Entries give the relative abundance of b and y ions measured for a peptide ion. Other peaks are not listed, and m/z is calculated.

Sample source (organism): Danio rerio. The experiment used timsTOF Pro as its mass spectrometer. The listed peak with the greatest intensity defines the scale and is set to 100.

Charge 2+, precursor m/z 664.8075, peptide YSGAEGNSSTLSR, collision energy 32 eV
251.103 : 17.3 <b2>
262.151 : 10.3 <y2>
308.124 : 40.6 <b3>
375.235 : 40.0 <y3>
379.161 : 59.5 <b4>
476.283 : 57.3 <y4>
508.204 : 24.3 <b5>
563.315 : 20.0 <y5>
565.225 : 10.3 <b6>
650.347 : 49.7 <y6>
679.268 : 20.0 <b7>
764.390 : 48.1 <y7>
766.300 : 18.9 <b8>
821.411 : 100.0 <y8>
950.454 : 75.1 <y9>
954.380 : 11.9 <b10>
1021.491 : 17.8 <y10>
1078.512 : 48.7 <y11>
1165.544 : 21.6 <y12>

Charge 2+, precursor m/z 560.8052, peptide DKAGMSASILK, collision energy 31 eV
244.129 : 52.0 <b2>
315.166 : 34.3 <b3>
372.188 : 22.5 <b4>
373.281 : 55.9 <y3>
460.313 : 19.6 <y4>
503.228 : 35.3 <b5>
531.350 : 11.8 <y5>
590.260 : 44.1 <b6>
618.382 : 10.8 <y6>
748.329 : 54.9 <b8>
749.423 : 47.1 <y7>
806.444 : 40.2 <y8>
861.413 : 21.6 <b9>
877.481 : 100.0 <y9>

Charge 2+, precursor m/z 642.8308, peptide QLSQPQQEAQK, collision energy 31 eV
242.150 : 33.6 <b2>
275.171 : 56.3 <y2>
329.182 : 35.3 <b3>
346.208 : 9.2 <y3>
457.241 : 40.3 <b4>
475.251 : 48.7 <y4>
554.293 : 19.3 <b5>
603.310 : 36.1 <y5>
731.368 : 10.9 <y6>
810.410 : 31.9 <b7>
828.421 : 100.0 <y7>
939.453 : 41.2 <b8>
956.480 : 24.4 <y8>
1010.490 : 56.3 <b9>
1043.512 : 47.9 <y9>
1138.549 : 27.7 <b10>

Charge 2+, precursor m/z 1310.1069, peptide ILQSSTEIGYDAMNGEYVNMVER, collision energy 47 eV
304.162 : 42.1 <y2>
355.234 : 20.2 <b3>
403.230 : 95.6 <y3>
442.266 : 51.8 <b4>
529.298 : 17.5 <b5>
534.270 : 29.8 <y4>
630.346 : 45.6 <b6>
648.313 : 52.6 <y5>
747.382 : 23.7 <y6>
759.388 : 88.6 <b7>
872.472 : 100.0 <b8>
910.445 : 19.3 <y7>
929.494 : 22.8 <b9>
1039.488 : 16.7 <y8>
1092.557 : 20.2 <b10>
1096.509 : 41.2 <y9>
1207.584 : 18.4 <b11>
1210.552 : 20.2 <y10>
1341.593 : 24.6 <y11>
1409.662 : 32.4 <b13>
1412.630 : 19.3 <y12>
1523.705 : 8.8 <b14>

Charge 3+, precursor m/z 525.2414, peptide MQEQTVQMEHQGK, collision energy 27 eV
260.106 : 39.8 <b2>
332.193 : 20.4 <y3>
365.171 : 83.3 <y6 2+>
389.149 : 62.1 <b3>
429.200 : 52.8 <y7 2+>
469.252 : 32.4 <y4>
478.735 : 41.7 <y8 2+>
517.208 : 39.8 <b4>
529.258 : 9.3 <y9 2+>
593.288 : 37.0 <y10 2+>
598.294 : 93.5 <y5>
618.255 : 100.0 <b5>
657.809 : 56.5 <y11 2+>
717.324 : 32.4 <b6>
721.838 : 40.7 <y12 2+>
729.335 : 47.2 <y6>
857.393 : 74.1 <y7>
956.462 : 28.7 <y8>
1057.510 : 10.2 <y9>

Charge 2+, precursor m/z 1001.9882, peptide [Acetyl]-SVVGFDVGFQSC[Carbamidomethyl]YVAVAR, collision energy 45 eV
229.118 : 7.3 <b2>
246.156 : 42.4 <y2>
328.187 : 95.4 <b3>
345.224 : 48.3 <y3>
385.208 : 100.0 <b4>
416.262 : 65.6 <y4>
515.330 : 24.5 <y5>
532.277 : 82.1 <b5>
647.304 : 12.6 <b6>
678.393 : 13.9 <y6>
746.372 : 20.5 <b7>
803.393 : 44.4 <b8>
838.424 : 6.0 <y7>
925.456 : 29.2 <y8>
1053.515 : 13.9 <y9>
1200.583 : 17.9 <y10>
1257.604 : 6.0 <y11>
1356.673 : 25.8 <y12>

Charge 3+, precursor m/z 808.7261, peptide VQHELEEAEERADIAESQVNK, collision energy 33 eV
261.156 : 46.7 <y2>
365.193 : 71.0 <b3>
494.236 : 21.5 <b4>
533.246 : 20.6 <b9 2+>
607.320 : 37.4 <b5>
615.826 : 100.0 <y11 2+>
680.347 : 45.8 <y12 2+>
704.357 : 43.0 <y6>
736.362 : 27.1 <b6>
744.868 : 76.6 <y13 2+>
768.850 : 43.0 <b13 2+>
780.387 : 42.1 <y14 2+>
825.392 : 32.7 <b14 2+>
844.908 : 39.3 <y15 2+>
860.910 : 11.2 <b15 2+>
865.405 : 8.4 <b7>
888.479 : 36.5 <y8>
909.429 : 36.5 <y16 2+>
925.432 : 39.3 <b16 2+>
936.442 : 20.6 <b8>
965.971 : 18.7 <y17 2+>
968.948 : 20.6 <b17 2+>
1030.493 : 40.2 <y18 2+>
1032.977 : 42.1 <b18 2+>
1065.485 : 42.1 <b9>
1082.511 : 38.3 <b19 2+>
1099.022 : 34.6 <y19 2+>

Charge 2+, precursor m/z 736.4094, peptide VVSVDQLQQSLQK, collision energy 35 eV
275.171 : 25.4 <y2>
286.176 : 30.5 <b3>
385.245 : 32.0 <b4>
388.255 : 23.9 <y3>
475.287 : 70.1 <y4>
500.271 : 27.9 <b5>
603.346 : 100.0 <y5>
628.330 : 58.9 <b6>
731.405 : 55.9 <y6>
741.414 : 27.4 <b7>
844.489 : 46.7 <y7>
869.473 : 6.6 <b8>
972.547 : 5.6 <y8>
997.531 : 21.8 <b9>
1084.563 : 13.2 <b10>
1087.574 : 48.7 <y9>
1186.643 : 4.6 <y10>
1273.675 : 21.8 <y11>

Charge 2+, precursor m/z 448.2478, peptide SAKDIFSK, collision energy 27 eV
159.076 : 32.1 <b2>
234.145 : 21.5 <y2>
287.171 : 17.7 <b3>
381.213 : 31.1 <y3>
402.198 : 47.9 <b4>
494.297 : 23.0 <y4>
515.282 : 26.8 <b5>
609.324 : 75.6 <y5>
662.351 : 38.3 <b6>
737.419 : 100.0 <y6>
749.383 : 8.6 <b7>
808.456 : 12.0 <y7>

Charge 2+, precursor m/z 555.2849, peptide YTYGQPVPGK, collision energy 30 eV
265.118 : 27.9 <b2>
301.187 : 100.0 <y3>
400.255 : 3.3 <y4>
428.182 : 3.6 <b3>
497.308 : 53.3 <y5>
613.262 : 4.3 <b5>
625.367 : 3.6 <y6>
682.388 : 25.0 <y7>
710.314 : 8.0 <b6>
809.383 : 9.1 <b7>
845.452 : 21.7 <y8>
946.499 : 15.9 <y9>

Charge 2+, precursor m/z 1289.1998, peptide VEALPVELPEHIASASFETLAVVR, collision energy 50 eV
229.118 : 34.6 <b2>
274.187 : 52.0 <y2>
300.155 : 75.2 <b3>
373.256 : 18.3 <y3>
413.239 : 19.8 <b4>
444.293 : 37.1 <y4>
510.292 : 24.8 <b5>
557.377 : 4.5 <y5>
609.361 : 15.8 <b6>
658.425 : 14.9 <y6>
738.403 : 48.0 <b7>
787.467 : 13.4 <y7>
851.487 : 100.0 <b8>
934.536 : 23.3 <y8>
948.540 : 33.7 <b9>
1021.568 : 22.8 <y9>
1077.583 : 19.8 <b10>
1092.605 : 17.3 <y10>
1179.637 : 21.3 <y11>
1214.642 : 4.9 <b11>
1250.674 : 42.6 <y12>
1327.726 : 27.2 <b12>
1363.758 : 15.3 <y13>
1398.763 : 14.9 <b13>
1485.795 : 4.5 <b14>
1500.817 : 20.3 <y14>
1556.832 : 4.9 <b15>
1629.859 : 4.5 <y15>
1643.864 : 14.4 <b16>